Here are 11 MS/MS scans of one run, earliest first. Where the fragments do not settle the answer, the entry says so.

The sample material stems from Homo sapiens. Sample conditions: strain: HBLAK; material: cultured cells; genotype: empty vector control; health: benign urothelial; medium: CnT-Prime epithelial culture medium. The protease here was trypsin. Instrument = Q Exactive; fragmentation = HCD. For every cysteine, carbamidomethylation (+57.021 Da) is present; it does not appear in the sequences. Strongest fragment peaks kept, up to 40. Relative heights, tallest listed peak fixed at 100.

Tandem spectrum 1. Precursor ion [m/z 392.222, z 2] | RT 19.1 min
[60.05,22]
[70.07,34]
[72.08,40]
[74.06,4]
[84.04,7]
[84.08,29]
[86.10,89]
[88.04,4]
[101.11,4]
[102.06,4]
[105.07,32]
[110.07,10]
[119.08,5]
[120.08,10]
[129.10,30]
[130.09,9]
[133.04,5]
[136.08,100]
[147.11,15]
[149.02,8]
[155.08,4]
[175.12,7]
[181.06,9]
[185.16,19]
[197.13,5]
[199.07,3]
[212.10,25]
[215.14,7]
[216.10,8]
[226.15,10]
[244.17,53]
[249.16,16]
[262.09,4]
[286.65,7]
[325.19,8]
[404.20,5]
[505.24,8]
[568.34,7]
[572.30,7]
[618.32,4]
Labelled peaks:
| m/z | ion |
|---|---|
| 147.11 | y1 +K |
| 244.17 | y2 +P |
| 568.34 | y5 +PNI |
| 216.10 | b2 +SQ |
| 129.10 | y1-H2O |
| 130.09 | y1-NH3 |
| 226.15 | y2-H2O |
| 199.07 | b2-NH3 |
| 60.05 | a1 |
| 325.19 | internal PNI |
| 70.07 | P immonium |
| 84.04 | Q-NH3 immonium |
| 84.08 | K-NH3 immonium |
| 86.10 | L/I immonium |
| 101.11 | K immonium |
Proposed peptide: SQPNIPK (highly likely, 95%)
Matched intensity: 49% | Bonds covered: 3 of 6 | Order taken from the database: S1-Q2, P3-I5

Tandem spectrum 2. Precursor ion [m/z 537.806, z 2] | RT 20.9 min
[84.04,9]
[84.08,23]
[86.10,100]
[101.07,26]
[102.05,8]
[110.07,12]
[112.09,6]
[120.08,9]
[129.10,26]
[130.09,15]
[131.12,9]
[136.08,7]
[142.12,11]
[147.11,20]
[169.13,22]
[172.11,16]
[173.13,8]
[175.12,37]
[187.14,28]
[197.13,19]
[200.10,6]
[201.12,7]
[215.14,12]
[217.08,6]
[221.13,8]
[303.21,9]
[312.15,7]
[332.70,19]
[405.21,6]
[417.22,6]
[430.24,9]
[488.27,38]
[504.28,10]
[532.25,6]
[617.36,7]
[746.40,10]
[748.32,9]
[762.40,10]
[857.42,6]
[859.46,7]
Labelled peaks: -
Proposed peptide: no confident match

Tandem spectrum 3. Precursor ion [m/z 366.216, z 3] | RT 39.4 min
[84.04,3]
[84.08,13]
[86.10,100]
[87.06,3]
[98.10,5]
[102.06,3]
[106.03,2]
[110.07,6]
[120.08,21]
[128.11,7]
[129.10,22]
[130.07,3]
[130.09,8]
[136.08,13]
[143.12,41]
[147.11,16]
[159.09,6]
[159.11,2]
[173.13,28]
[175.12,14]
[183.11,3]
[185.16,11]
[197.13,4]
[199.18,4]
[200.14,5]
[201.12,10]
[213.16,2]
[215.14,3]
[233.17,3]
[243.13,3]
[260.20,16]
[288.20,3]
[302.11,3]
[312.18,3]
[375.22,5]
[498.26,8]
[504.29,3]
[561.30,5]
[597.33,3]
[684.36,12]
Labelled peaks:
| m/z | ion |
|---|---|
| 175.12 | y1 +R |
| 312.18 | y2 +H |
| 498.26 | y3 +W |
| 597.33 | y4 +V |
| 684.36 | y5 +S |
| 213.16 | b2 +VL |
| 185.16 | a2 |
| 86.10 | L/I immonium |
| 110.07 | H immonium |
| 159.09 | W immonium |
Proposed peptide: VLSLSVWHR (highly likely, 90%)
Matched intensity: 39% | Bonds covered: 6 of 8 | Order taken from the database: V1-L2, S3-L4

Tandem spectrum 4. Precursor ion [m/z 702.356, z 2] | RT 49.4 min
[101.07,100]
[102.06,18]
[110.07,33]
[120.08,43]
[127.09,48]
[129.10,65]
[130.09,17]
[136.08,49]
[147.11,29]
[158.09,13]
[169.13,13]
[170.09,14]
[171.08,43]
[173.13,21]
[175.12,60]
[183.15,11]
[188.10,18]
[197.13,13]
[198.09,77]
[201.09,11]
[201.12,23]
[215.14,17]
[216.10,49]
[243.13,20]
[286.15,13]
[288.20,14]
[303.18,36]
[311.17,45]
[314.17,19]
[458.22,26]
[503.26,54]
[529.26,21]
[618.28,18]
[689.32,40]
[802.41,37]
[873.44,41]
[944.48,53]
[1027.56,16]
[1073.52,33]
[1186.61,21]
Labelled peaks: -
Proposed peptide: no reliable match

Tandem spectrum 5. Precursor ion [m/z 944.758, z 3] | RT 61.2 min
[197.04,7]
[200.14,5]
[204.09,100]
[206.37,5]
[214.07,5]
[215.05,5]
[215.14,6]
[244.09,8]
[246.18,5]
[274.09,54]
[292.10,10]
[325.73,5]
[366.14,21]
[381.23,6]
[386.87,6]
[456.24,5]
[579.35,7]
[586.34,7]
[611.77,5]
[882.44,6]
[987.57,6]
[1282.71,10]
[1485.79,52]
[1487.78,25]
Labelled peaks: -
Proposed peptide: no reliable match

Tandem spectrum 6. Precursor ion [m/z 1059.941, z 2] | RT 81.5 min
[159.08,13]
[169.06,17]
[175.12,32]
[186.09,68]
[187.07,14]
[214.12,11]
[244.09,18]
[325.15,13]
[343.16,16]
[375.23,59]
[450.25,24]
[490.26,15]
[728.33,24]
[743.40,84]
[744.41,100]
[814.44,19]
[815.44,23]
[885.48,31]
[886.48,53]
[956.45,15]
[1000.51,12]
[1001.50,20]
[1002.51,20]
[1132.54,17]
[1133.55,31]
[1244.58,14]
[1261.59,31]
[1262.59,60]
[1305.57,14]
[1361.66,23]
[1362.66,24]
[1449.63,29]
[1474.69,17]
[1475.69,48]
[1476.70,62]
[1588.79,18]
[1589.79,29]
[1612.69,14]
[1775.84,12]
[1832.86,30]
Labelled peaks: -
Proposed peptide: none found

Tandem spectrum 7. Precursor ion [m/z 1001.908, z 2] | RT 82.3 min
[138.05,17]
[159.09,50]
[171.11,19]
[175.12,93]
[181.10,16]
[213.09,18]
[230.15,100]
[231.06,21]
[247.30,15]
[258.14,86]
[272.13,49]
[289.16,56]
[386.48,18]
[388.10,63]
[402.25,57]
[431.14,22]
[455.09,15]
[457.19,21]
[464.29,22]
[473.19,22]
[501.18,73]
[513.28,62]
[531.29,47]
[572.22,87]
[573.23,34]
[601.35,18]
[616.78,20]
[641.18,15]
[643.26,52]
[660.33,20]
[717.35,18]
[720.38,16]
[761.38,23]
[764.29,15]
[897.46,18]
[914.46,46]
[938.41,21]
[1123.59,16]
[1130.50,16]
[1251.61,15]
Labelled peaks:
| m/z | ion |
|---|---|
| 175.12 | y1 +R |
| 289.16 | y2 +N |
| 402.25 | y3 +L |
| 531.29 | y4 +E |
| 272.13 | y2-NH3 |
| 513.28 | y4-H2O |
| 159.09 | W immonium |
Proposed peptide: EGCMGEESFQMWELNR (about even, 50%)

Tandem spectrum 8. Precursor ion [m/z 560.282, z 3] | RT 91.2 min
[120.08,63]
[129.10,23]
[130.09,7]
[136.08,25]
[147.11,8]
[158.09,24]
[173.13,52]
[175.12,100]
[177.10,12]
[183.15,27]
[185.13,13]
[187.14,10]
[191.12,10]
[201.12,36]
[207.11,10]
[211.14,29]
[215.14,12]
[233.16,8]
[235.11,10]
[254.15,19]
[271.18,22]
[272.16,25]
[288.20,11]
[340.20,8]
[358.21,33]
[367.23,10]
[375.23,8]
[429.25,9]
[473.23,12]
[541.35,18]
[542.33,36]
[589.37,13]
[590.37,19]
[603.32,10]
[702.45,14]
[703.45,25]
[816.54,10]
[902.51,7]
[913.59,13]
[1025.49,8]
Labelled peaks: -
Proposed peptide: no peptide assigned

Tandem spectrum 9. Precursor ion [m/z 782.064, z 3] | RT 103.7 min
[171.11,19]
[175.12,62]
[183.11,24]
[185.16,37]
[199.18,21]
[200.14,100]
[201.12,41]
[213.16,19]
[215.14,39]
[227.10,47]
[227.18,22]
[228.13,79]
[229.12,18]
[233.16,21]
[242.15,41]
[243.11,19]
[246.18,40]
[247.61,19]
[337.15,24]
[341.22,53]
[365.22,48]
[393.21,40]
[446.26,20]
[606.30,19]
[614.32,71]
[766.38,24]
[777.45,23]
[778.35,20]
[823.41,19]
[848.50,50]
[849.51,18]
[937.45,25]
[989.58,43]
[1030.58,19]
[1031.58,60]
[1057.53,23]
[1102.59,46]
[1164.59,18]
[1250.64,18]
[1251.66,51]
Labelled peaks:
| m/z | ion |
|---|---|
| 175.12 | y1 +R |
| 766.38 | y6 |
| 823.41 | y7 +G |
| 937.45 | y8 +N |
| 213.16 | b2 +VL |
| 341.22 | b3 +Q |
| 185.16 | a2 |
Proposed peptide: VLQLILSDPDSPENGPPYSFR (highly likely, 90%)
Matched intensity: 17% | Bonds covered: 6 of 20 | Order taken from the database: V1-L2, L4-E13, P16-F20

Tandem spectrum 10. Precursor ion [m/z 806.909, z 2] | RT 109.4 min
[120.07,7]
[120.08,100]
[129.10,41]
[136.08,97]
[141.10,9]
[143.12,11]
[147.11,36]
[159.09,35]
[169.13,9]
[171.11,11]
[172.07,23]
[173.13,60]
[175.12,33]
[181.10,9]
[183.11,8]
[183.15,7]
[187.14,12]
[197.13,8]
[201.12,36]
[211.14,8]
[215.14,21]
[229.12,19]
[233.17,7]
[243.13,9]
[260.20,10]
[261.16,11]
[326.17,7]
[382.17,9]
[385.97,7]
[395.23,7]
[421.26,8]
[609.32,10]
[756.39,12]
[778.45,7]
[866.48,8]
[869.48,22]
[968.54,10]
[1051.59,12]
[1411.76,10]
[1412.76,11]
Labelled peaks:
| m/z | ion |
|---|---|
| 147.11 | y1 +K |
| 260.20 | y2 +L |
| 609.32 | y5 +FSD |
| 756.39 | y6 +F |
| 869.48 | y7 +L |
| 968.54 | y8 +V |
| 172.07 | b2 +GN |
| 129.10 | y1-H2O |
| 120.08 | F immonium |
Proposed peptide: GNSDGTLVLFFSDLK (highly likely, 85%)
Matched intensity: 34% | Bonds covered: 7 of 14 | Order taken from the database: G1-N2, S3-L7, F11-D13

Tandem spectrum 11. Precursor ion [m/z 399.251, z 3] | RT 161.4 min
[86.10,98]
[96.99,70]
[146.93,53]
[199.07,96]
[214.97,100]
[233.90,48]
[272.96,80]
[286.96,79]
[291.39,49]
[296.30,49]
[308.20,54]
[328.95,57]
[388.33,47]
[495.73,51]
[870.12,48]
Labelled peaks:
| m/z | ion |
|---|---|
| 308.20 | y5^2 |
| 86.10 | L/I immonium |
Proposed peptide: IQPEILELIK (about even, 60%)